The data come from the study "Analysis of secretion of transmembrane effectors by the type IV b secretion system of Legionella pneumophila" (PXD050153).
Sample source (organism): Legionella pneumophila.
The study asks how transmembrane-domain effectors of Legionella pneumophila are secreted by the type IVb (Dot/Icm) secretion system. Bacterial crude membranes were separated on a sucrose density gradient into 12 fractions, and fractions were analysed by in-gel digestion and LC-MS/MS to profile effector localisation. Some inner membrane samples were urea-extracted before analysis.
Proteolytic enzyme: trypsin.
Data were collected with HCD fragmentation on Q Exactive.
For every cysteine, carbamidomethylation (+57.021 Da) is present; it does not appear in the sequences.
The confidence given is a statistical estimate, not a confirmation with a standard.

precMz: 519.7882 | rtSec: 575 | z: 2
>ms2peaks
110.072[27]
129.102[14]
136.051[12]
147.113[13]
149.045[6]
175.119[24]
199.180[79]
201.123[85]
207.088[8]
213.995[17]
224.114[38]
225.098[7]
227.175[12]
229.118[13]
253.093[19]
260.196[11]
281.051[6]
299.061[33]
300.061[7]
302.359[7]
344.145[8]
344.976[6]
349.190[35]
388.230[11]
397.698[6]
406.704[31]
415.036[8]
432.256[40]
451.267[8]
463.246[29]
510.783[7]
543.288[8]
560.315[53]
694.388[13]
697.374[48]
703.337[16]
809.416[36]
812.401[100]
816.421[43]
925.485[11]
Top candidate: IIDHQGSIR (prob. 99%)
Share of listed intensity explained: 66%; Bonds covered: 6 of 8; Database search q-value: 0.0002; Protein: Cell division protein FtsA (ftsA, A0AAN5P865); Protein's organism: Legionella pneumophila; Observed mass: 1037.562 Da; Termini: one end was not made by the enzyme
Explained peaks:
  110.07 immonium H
  175.12 y(1)
  199.18 a(2)
  201.12 internal SI
  225.10 internal DH-28
  227.18 b(2)
  229.12 internal ID
  253.09 internal DH
  349.19 y(6)^2
  397.70 y(7)-18^2
  406.70 y(7)^2
  432.26 y(4)
  463.25 y(8)^2
  510.78 parent-18^2
  543.29 y(5)-17
  560.32 y(5)
  697.37 y(6)
  812.40 y(7)
  925.49 y(8)